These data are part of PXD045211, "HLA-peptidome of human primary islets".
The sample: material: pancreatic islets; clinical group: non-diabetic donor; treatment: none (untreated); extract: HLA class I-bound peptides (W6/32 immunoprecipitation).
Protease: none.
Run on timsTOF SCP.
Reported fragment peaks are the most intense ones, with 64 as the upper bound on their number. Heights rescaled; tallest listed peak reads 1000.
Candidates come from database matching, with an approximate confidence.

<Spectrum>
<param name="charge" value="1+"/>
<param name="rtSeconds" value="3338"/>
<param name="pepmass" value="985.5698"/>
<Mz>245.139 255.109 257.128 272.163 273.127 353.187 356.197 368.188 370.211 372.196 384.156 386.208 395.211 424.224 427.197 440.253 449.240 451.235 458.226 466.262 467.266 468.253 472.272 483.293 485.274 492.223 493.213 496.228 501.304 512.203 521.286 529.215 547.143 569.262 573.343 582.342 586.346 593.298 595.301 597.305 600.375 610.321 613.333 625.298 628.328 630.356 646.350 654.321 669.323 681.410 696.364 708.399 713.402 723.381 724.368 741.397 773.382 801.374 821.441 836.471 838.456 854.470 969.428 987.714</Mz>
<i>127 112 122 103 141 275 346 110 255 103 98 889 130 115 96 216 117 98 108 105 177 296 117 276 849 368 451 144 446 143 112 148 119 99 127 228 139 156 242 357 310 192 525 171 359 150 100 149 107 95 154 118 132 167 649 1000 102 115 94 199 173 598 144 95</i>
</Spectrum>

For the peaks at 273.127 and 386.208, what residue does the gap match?
Peak-to-peak difference 113.081; matches leucine or isoleucine (L/I), residue mass 113.084.

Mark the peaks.
501.304: y4, 600.375: y5 +V, 273.127: b3 +NSA, 386.208: b4 +L, 485.274: b5 +V, 613.333: b6 +Q, 741.397: b7 +Q, 854.470: b8 +L, 483.293: y4-H2O, 368.188: b4-H2O, 467.266: b5-H2O, 468.253: b5-NH3, 723.381: b7-H2O, 724.368: b7-NH3, 836.471: b8-H2O, 713.402: a7, 257.128: QQ internal, 272.163: SAL internal, 356.197: VQQ internal, 370.211: QQL internal

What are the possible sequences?
NSALVQQLI
Conf.: 0.99

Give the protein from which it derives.
Serine/threonine-protein phosphatase 6 regulatory subunit 3 (PPP6R3, Q5H9R7), residues 477 to 485.